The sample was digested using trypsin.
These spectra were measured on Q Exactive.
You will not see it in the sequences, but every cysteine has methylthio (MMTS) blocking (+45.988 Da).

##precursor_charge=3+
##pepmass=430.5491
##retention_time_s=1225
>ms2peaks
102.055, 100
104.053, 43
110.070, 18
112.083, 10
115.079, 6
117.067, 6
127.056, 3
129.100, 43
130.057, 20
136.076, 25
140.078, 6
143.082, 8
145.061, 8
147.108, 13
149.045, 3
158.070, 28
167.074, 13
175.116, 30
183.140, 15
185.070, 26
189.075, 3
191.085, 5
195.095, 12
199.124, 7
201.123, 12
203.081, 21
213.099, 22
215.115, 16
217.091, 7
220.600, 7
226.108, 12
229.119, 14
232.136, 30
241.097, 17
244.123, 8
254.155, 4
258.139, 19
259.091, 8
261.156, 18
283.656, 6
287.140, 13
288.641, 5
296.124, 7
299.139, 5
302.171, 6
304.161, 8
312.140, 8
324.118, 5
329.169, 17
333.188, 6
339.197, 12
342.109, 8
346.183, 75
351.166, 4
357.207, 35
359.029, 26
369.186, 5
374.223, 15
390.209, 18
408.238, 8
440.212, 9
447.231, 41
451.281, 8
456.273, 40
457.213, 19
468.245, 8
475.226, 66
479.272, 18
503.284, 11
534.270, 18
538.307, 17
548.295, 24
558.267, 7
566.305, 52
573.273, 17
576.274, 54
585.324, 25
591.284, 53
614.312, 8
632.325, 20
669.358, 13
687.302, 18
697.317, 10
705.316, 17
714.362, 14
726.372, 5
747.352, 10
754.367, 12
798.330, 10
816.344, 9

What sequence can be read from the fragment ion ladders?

The precursor at m/z 430.5491 with charge 3+ has a neutral mass of 1288.625 Da.

Here is the y series, read from the C-terminus and starting from water plus a proton (19.018):
y1 175.116: +156.098 = R
y2 232.136: +57.020 = G
y3 346.183: +114.047 = N
y4 475.226: +129.043 = E
y5 576.274: +101.048 = T
y6 705.316: +129.042 = E
Step from the last y ion to MH+: 584.32 = a gap, left open

The b ions, taken from the N-terminus, build up from a proton (1.007):
b 357.207: +356.200 = a gap, left open
b 456.273: +99.066 = V
b 585.324: +129.051 = E
b 714.362: +129.038 = E

Partial sequence: <356.200>VEETENGR.

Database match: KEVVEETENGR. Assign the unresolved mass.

KEV weighs 356.206, for the gap of 356.200.
The peptide's calculated mass is 1288.626 Da.

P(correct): 99%
Assignments: 102.055 is imm. E, 175.116 is y1, 215.115 is y2-NH3, 232.136 is y2, 288.641 is y5++, 339.197 is b3-H2O, 346.183 is y3, 357.207 is b3, 456.273 is b4, 457.213 is y4-H2O, 475.226 is y4, 558.267 is b10++, 576.274 is y5, 585.324 is b5, 687.302 is y6-H2O, 705.316 is y6, 714.362 is b6, 816.344 is y7-H2O